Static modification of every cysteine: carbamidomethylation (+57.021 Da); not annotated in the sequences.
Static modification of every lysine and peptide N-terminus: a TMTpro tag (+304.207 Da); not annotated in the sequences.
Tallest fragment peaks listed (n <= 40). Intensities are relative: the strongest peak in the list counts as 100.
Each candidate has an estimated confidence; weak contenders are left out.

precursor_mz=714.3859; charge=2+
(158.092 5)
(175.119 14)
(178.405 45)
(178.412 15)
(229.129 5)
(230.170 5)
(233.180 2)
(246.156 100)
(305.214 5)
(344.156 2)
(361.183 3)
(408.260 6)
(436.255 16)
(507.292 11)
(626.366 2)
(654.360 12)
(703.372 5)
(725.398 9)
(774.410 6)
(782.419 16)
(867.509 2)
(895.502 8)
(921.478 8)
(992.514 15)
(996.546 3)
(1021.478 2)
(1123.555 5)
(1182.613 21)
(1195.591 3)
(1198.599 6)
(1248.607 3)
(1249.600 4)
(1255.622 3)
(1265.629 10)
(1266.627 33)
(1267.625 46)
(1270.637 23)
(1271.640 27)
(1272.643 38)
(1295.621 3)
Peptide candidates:
1. MAFAGLTADAR, 99%
Calculated monoisotopic mass: 1426.7563 Da; Error: +0.6 ppm; Bonds covered: 10 of 10
Annotation:
| m/z | ion |
|---|---|
| 246.16 | y2 |
| 1182.61 | b9 |
| 782.42 | b5 |
| 436.26 | b1 |
| 992.51 | y10 |
| 175.12 | y1 |
| 654.36 | b3 |
| 507.29 | b2 |
| 725.40 | b4 |
| 921.48 | y9 |
| 895.50 | b6 |
| 774.41 | y8 |
| 408.26 | a1 |
| 305.21 | intact tag |
| 158.09 | y1-NH3 |
| 229.13 | y2-NH3 |
| 703.37 | y7 |
| 996.55 | b7 |
| 361.18 | y3 |
| 867.51 | a6 |
| 626.37 | a3 |
| 344.16 | y3-NH3 |

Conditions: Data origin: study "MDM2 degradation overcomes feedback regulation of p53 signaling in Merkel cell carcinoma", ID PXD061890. Sample from Homo sapiens. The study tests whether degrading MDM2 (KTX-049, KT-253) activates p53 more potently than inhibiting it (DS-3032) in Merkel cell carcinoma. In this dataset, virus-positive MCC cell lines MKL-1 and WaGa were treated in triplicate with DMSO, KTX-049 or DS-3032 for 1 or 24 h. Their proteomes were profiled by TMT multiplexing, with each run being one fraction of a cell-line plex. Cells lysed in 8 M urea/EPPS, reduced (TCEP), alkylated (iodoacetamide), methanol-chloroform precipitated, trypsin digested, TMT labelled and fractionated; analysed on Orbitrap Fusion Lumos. Digestion of the proteins employed trypsin. Spectra were acquired by HCD fragmentation; the instrument was Orbitrap Fusion Lumos.